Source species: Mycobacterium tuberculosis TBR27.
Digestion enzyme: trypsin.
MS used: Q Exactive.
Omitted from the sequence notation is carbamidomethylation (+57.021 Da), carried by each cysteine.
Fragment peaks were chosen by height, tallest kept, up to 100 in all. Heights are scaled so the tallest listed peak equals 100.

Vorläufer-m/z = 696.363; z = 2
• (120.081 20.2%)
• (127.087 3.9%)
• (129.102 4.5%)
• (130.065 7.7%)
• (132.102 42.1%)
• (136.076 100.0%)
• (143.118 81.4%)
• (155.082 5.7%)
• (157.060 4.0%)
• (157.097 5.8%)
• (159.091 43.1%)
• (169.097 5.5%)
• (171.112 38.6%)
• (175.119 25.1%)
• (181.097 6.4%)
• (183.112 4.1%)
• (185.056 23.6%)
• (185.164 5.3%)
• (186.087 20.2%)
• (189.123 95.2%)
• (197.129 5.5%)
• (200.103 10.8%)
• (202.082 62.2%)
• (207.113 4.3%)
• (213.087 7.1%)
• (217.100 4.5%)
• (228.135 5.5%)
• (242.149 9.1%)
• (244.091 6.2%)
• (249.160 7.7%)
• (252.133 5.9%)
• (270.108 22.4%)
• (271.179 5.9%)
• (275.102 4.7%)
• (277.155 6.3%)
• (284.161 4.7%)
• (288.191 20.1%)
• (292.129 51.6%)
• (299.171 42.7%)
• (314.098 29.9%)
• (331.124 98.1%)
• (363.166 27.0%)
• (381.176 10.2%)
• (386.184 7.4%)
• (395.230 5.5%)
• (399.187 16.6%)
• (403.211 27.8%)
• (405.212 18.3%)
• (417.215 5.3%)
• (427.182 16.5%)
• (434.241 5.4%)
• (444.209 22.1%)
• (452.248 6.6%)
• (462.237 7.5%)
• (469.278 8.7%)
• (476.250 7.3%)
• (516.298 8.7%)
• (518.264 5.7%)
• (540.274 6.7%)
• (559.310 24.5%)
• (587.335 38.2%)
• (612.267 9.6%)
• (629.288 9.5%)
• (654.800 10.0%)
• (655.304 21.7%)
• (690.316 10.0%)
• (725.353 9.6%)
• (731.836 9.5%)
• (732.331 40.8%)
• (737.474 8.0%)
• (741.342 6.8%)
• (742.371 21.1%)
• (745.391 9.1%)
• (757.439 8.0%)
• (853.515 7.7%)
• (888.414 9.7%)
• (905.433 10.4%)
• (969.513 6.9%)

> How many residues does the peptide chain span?
It has 13 residues.

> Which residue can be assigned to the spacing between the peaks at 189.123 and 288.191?
The observed gap, 99.068, agrees with the residue mass of valine (V), 99.068.

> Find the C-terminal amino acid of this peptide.
Leucine or isoleucine, written L/I.

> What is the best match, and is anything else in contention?
SNEIGQLYQAVGL, 99%

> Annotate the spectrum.
132.102 y1+
189.123 y2+
288.191 y3+
202.082 b2+
331.124 b3+
444.209 b4+
629.288 b6+
742.371 b7+
905.433 b8+
171.112 y2-H2O+
185.056 b2-NH3+
314.098 b3-NH3+
427.182 b4-NH3+
612.267 b6-NH3+
725.353 b7-NH3+
888.414 b8-NH3+
129.102 internal VG-CO
157.097 internal VG
186.087 internal GQ
200.103 internal QA
228.135 internal AVG
242.149 internal QL
244.091 internal NE
249.160 internal LY-CO
277.155 internal LY
292.129 internal YQ
299.171 internal IGQ
363.166 internal YQA
405.212 internal QLY
462.237 internal GQLY
476.250 internal LYQA
136.076 imm. Y

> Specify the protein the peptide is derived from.
Uncharacterized RNA pseudouridine synthase Rv1711 (Rv1711, P9WHQ1), residues 242 to 254.

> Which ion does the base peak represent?
mz=136.076; ion=imm. Y; description=the immonium ion of tyrosine

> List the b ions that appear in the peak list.
b2, b3, b4, b6, b7 and b8.